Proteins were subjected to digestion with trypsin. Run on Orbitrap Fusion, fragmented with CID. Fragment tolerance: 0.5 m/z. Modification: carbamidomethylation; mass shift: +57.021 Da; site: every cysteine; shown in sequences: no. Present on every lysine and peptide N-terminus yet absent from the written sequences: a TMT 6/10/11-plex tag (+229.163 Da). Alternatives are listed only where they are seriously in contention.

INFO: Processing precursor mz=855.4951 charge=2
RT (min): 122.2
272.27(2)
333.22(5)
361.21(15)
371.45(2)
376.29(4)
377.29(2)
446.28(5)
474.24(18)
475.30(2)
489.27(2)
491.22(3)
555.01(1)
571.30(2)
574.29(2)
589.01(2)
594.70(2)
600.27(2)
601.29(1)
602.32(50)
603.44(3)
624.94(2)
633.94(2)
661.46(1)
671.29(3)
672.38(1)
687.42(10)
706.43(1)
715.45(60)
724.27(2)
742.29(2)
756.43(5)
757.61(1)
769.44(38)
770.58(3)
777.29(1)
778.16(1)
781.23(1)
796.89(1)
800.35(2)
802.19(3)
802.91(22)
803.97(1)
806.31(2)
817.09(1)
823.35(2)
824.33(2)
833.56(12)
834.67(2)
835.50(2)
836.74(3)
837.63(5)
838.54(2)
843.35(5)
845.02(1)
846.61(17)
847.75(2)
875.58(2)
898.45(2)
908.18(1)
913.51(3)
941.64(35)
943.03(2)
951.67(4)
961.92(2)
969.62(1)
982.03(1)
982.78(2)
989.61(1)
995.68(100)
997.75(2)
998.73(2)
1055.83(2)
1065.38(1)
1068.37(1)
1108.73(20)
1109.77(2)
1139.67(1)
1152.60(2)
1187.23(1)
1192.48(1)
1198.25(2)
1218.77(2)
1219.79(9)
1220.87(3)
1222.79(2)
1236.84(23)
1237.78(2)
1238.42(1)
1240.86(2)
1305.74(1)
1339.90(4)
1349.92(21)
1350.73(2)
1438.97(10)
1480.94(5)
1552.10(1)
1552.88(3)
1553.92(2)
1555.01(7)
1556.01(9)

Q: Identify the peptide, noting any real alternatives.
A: MIQLPEPTTVVPR, 99%

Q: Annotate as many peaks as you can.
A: a1 = 333.22, b1 = 361.21, y3 = 371.45, a2 = 446.28, b2 = 474.24, b2 13C = 475.30, b3 = 602.32, b3 13C = 603.44, a4 = 687.42, b4 = 715.45, y7 = 769.44, y7 13C = 770.58, precursor-H2O²⁺ = 846.61, y8 = 898.45, b6 = 941.64, y9 = 995.68, y10 = 1108.73, y10 13C = 1109.77, y11-H2O = 1218.77, y11-NH3 = 1219.79, y11-NH3 13C = 1220.87, b9-H2O = 1222.79, y11 = 1236.84, y11 13C = 1237.78, b9 = 1240.86, b10 = 1339.90, y12 = 1349.92, y12 13C = 1350.73, b11 = 1438.97

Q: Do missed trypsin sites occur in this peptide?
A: No missed sites.

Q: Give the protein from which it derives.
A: Ribosomal biogenesis regulatory protein (PAPYR_5147, A0ABQ8UJU4), residues 59 to 71.

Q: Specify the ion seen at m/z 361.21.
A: m/z 361.21 represents b1, namely the first residue (M), charge 1+.

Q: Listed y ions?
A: y3, y7, y8, y9, y10, y11 and y12.